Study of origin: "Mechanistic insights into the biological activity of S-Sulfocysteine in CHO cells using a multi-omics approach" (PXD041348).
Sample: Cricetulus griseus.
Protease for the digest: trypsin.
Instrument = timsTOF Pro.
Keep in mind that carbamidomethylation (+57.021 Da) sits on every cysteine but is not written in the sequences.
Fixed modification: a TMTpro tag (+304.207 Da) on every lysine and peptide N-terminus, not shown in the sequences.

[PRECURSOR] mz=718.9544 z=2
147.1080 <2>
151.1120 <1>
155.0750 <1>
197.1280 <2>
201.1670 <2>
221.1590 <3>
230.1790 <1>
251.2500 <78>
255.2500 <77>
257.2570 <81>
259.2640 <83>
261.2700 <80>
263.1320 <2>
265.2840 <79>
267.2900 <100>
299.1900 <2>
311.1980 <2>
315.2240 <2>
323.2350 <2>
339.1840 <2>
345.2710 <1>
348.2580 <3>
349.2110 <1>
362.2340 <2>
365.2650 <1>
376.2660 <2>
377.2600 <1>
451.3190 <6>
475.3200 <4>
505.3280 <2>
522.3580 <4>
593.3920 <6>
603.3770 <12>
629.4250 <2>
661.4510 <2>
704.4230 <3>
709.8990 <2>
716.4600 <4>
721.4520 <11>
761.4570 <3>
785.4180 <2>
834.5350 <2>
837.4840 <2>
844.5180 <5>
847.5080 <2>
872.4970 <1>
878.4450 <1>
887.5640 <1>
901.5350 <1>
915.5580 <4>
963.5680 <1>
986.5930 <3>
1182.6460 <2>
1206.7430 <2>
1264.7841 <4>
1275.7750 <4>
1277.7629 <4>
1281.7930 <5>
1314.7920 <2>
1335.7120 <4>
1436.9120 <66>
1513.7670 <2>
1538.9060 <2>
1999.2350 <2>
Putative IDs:
#1 GLQIQAAK (prob. 0.90)
Molecular formula: C52[13C]14H115N13[15N]4O17 | Mass error: -4.6 ppm | Bond coverage: 7 of 7 | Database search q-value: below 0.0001 | Precursor neutral mass: 1435.894 Da
Annotation: prec+ = 1436.91; b3+ = 603.38; y4+ = 721.45; y3+ = 593.39; y1+ = 451.32; b5+ = 844.52; b4+ = 716.46; b6+ = 915.56; b2+ = 475.32; y2+ = 522.36; b7+ = 986.59; y4-NH3+ = 704.42; y5+ = 834.54; y2-NH3+ = 505.33; b1+ = 362.23; a6+ = 887.56